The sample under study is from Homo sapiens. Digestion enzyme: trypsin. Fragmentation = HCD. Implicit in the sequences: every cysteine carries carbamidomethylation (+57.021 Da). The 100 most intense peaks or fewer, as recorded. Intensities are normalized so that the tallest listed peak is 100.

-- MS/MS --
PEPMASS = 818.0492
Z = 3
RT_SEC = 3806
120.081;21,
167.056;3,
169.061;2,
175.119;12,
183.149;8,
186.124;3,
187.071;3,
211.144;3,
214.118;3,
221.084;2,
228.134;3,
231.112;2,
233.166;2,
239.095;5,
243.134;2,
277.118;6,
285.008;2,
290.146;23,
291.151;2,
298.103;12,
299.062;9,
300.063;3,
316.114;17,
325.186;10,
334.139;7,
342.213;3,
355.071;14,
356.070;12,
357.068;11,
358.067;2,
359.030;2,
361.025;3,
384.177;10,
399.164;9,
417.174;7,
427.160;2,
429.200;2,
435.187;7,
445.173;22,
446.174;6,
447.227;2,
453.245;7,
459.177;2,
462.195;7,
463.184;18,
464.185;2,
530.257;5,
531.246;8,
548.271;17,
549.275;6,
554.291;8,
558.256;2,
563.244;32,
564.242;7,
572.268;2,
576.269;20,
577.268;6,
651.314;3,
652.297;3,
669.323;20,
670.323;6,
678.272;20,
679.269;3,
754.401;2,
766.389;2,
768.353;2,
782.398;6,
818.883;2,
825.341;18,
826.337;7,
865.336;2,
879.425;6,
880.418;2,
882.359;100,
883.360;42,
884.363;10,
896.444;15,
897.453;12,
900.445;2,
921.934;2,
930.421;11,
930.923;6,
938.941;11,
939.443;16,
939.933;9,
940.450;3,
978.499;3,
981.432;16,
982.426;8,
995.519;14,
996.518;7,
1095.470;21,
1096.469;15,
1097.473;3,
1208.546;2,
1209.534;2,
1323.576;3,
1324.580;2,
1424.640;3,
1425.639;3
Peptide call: EGEFIPLNQTDINVGFDTGDDR (0.99)
Mods: none
Molecular formula: C105H158N28O40
Calculated mass: 2451.1190 Da
Protein: G protein-activated inward rectifier potassium channel 4 (KCNJ5, P48544)
Position in protein: 246-267
Taxon: Homo sapiens
Neutral mass: 2451.126 Da
Stretches of unproven order: E1-G2, P6-N8, G19-D20
Fragment matches:
175.12: y1 +R
290.15: y2 +D
462.20: y4 +GD
563.24: y5 +T
678.27: y6 +D
825.34: y7 +F
882.36: y8 +G
981.43: y9 +V
1095.47: y10 +N
1208.55: y11 +I
1323.58: y12 +D
1424.64: y13 +T
938.94: y17(2+)
187.07: b2 +EG
316.11: b3 +E
463.18: b4 +F
576.27: b5 +I
900.45: b8 +PLN
865.34: y8-NH3
930.42: y17-NH3(2+)
169.06: b2-H2O
298.10: b3-H2O
445.17: b4-H2O
558.26: b5-H2O
435.19: a4
548.27: a5
183.15: internal-IP-CO
186.12: internal-NV-CO
211.14: internal-IP
214.12: internal-NV
228.13: internal-LN
277.12: internal-EF
325.19: internal-PLN
334.14: internal-GEF
447.23: internal-GEFI
453.25: internal-PLNQ
554.29: internal-PLNQT
669.32: internal-PLNQTD
120.08: imm F
291.15: y2 M+1
446.17: b4-H2O M+1
464.19: b4 M+1
549.28: a5 M+1
564.24: y5 M+1
577.27: b5 M+1
670.32: internal-PLNQTD M+1
679.27: y6 M+1
826.34: y7 M+1
883.36: y8 M+1
884.36: y8 M+2
930.92: y17-NH3(2+) M+1
939.44: y17(2+) M+1
1096.47: y10 M+1
1097.47: y10 M+2
1324.58: y12 M+1
1425.64: y13 M+1